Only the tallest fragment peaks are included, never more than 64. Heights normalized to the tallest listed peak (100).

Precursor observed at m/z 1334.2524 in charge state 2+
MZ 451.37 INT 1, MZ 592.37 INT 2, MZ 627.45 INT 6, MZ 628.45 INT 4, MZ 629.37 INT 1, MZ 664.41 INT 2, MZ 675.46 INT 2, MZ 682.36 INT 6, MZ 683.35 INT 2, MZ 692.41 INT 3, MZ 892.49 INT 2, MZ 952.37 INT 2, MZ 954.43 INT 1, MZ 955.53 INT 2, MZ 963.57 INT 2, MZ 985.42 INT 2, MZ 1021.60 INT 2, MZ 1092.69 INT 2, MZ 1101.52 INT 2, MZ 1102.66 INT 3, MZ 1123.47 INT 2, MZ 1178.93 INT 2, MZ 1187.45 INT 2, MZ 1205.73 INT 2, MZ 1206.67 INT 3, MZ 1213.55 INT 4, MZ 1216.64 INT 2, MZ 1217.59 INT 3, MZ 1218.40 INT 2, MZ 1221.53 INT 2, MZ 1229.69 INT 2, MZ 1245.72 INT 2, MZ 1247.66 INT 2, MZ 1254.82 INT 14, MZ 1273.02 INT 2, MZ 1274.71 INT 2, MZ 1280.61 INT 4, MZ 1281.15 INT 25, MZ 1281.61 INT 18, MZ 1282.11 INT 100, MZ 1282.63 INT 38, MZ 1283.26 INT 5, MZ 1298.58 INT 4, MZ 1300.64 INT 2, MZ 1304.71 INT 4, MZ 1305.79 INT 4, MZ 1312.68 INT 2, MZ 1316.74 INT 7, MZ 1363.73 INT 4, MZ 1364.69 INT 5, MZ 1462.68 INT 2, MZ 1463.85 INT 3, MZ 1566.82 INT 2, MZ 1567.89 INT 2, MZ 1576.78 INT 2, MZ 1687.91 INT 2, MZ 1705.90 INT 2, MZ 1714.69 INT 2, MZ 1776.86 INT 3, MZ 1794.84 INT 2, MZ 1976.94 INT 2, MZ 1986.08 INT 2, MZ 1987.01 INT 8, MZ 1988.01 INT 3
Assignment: (tmtpro)-YTLPLAEIVFDFFDQLK(tmtpro) [0.90]
Formula: C117[13C]14H197N21[15N]4O33; Monoisotopic mass: 2666.4857 Da; Matched intensity: 11%; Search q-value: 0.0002; From protein: Elongation factor 4 (lepA, A0ABY3WZA8); Location: 462-478; Taxon: Streptomyces formicae; Observed mass: 2666.490 Da; Order not shown by the fragments: Y1-L3, P4-L5, A6-E7, F12-D14, Q15-L16
Peaks accounted for: 451.37 is y1+; 664.41 is b3-H2O+; 682.36 is b3+; 683.35 is b3+ isotope; 692.41 is y3+; 892.49 is b5+; 1092.69 is b7+; 1205.73 is b8+; 1216.64 is y7+; 1304.71 is b9+; 1363.73 is y8+; 1462.68 is y9+; 1566.82 is b11+; 1567.89 is b11+ isotope; 1687.91 is y11-NH3+

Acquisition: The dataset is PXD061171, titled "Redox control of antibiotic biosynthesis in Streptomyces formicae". The analysed material came from Streptomyces formicae. The proteins were cleaved with trypsin. Tandem mass spectra were obtained on Orbitrap Eclipse by means of CID fragmentation. Fragment m/z values are accurate only to about 0.5.